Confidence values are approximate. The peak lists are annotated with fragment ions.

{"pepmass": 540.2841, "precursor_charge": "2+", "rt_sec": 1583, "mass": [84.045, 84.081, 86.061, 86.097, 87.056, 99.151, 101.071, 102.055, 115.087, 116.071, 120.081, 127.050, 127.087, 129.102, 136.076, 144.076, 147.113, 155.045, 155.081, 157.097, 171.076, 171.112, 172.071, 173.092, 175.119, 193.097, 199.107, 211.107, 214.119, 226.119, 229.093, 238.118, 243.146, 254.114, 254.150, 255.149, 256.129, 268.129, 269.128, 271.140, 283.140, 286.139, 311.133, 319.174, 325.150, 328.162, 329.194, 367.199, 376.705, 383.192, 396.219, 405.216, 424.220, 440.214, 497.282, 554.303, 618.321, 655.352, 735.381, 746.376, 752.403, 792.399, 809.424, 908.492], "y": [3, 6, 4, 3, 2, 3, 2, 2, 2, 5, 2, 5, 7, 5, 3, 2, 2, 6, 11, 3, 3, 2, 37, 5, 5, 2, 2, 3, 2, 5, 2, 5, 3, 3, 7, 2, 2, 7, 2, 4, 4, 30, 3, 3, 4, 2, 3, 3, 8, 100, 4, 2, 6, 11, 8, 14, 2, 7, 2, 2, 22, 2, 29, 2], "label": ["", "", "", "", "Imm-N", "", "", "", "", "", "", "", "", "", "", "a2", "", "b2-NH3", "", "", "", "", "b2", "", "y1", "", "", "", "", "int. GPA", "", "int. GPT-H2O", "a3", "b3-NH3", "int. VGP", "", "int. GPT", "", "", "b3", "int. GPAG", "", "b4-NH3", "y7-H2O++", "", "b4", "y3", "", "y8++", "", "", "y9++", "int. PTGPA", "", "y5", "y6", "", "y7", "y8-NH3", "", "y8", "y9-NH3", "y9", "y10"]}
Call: GNVGPTGPAGPR
Probability correct: 0.99
Formula: C45H74N16O15
Theoretical neutral mass: 1078.5520 Da
Mass error: +1.6 ppm
Cleavages seen: 8 of 11
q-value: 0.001
Neutral mass: 1078.554 Da
Specificity: one end was not made by the enzyme

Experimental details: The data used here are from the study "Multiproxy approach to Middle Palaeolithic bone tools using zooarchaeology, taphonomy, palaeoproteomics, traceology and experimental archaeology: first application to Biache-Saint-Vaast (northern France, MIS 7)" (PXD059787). The proteins underwent trypsin digestion. Fragmentation technique: HCD.